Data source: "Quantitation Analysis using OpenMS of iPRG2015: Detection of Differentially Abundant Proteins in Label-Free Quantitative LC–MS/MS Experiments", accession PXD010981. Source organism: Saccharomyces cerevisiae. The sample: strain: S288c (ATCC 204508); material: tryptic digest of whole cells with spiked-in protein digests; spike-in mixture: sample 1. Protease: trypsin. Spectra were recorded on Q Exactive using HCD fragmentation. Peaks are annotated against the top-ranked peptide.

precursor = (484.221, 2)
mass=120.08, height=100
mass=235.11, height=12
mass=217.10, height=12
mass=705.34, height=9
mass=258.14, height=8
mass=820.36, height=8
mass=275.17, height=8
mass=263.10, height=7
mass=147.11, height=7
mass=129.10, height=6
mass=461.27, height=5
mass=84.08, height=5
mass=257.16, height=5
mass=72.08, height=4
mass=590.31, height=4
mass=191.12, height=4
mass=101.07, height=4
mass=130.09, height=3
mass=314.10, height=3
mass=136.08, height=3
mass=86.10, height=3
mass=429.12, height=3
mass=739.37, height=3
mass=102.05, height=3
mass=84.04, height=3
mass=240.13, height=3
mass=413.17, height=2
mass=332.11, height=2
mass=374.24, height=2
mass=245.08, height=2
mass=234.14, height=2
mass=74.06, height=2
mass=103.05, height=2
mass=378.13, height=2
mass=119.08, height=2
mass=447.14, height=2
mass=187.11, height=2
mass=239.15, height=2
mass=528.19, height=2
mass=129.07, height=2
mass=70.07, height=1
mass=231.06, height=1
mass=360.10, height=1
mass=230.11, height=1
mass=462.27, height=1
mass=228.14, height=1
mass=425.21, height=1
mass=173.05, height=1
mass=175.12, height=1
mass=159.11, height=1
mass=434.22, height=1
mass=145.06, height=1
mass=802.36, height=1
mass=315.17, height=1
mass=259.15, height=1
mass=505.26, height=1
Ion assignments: 72.08: immonium V; 84.04: immonium E-H2O; 84.08: immonium K-NH3; 101.07: immonium Q; 102.05: immonium E; 120.08: immonium F; 129.10: y1-H2O; 130.09: y1-NH3; 147.11: y1; 159.11: int SV-CO; 187.11: int SV; 231.06: int DD; 235.11: a2; 245.08: int DE; 257.16: y2-H2O; 258.14: y2-NH3; 263.10: b2; 275.17: y2; 314.10: int DES-H2O; 315.17: int SVQ; 332.11: int DES; 360.10: int DDE; 374.24: y3; 378.13: b3; 447.14: int DDES; 461.27: y4; 590.31: y5; 705.34: y6; 802.36: y7-H2O; 820.36: y7
Best match: FDDESVQK, probability 99%
PTMs: none
Formula: C41H62N10O17
Explained intensity: 79%
Observed mass: 966.427 Da
Order taken from the database: none